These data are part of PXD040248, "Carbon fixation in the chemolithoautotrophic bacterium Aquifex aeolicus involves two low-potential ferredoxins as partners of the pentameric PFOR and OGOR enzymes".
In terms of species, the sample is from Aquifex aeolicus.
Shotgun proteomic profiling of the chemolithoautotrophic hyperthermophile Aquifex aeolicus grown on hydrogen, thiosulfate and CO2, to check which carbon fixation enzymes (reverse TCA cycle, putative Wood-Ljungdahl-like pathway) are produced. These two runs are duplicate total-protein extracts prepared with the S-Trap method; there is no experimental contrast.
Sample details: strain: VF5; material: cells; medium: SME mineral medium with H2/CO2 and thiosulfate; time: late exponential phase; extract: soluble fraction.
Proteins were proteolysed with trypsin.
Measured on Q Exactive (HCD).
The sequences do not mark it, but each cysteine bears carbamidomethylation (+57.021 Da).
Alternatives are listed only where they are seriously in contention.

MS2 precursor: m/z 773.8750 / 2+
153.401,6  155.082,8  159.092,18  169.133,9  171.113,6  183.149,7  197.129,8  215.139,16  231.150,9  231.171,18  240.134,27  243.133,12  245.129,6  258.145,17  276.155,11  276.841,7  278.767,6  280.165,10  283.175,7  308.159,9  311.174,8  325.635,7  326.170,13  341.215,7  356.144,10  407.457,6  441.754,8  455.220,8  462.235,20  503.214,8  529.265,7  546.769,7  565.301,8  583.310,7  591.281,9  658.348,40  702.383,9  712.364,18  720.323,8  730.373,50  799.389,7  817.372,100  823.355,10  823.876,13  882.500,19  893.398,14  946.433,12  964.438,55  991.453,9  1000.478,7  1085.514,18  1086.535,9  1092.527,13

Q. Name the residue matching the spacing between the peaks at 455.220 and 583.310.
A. The match is lysine (K): gap 128.090, residue mass 128.095.

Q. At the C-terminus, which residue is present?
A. Lysine, symbol K.

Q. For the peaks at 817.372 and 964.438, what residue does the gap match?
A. Gap: 147.066 | Match: phenylalanine (F) | Residue mass: 147.068

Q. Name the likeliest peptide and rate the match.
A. [-17.0265]-QTLEKFPEEWEK
Assignment confidence: very high

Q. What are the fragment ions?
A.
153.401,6[n/a]  155.082,8[n/a]  159.092,18[W immonium]  169.133,9[n/a]  171.113,6[n/a]  183.149,7[n/a]  197.129,8[internal-TL-H2O]  215.139,16[internal-TL]  231.150,9[n/a]  231.171,18[n/a]  240.134,27[n/a]  243.133,12[internal-LE]  245.129,6[internal-FP]  258.145,17[y2-H2O]  276.155,11[y2]  276.841,7[n/a]  278.767,6[n/a]  280.165,10[n/a]  283.175,7[n/a]  308.159,9[b3-H2O]  311.174,8[n/a]  325.635,7[n/a]  326.170,13[b3]  341.215,7[n/a]  356.144,10[internal-PEE]  407.457,6[n/a]  441.754,8[n/a]  455.220,8[b4]  462.235,20[y3]  503.214,8[internal-FPEE]  529.265,7[n/a]  546.769,7[y8²⁺]  565.301,8[b5-H2O]  583.310,7[b5]  591.281,9[y4]  658.348,40[n/a]  702.383,9[a6]  712.364,18[b6-H2O]  720.323,8[y5]  730.373,50[b6]  799.389,7[n/a]  817.372,100[y6]  823.355,10[n/a]  823.876,13[n/a]  882.500,19[n/a]  893.398,14[n/a]  946.433,12[y7-H2O]  964.438,55[y7]  991.453,9[n/a]  1000.478,7[n/a]  1085.514,18[b9]  1086.535,9[n/a]  1092.527,13[y8]

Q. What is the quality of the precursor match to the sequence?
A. Calculated m/z 773.8748 implies an error of +0.2 ppm.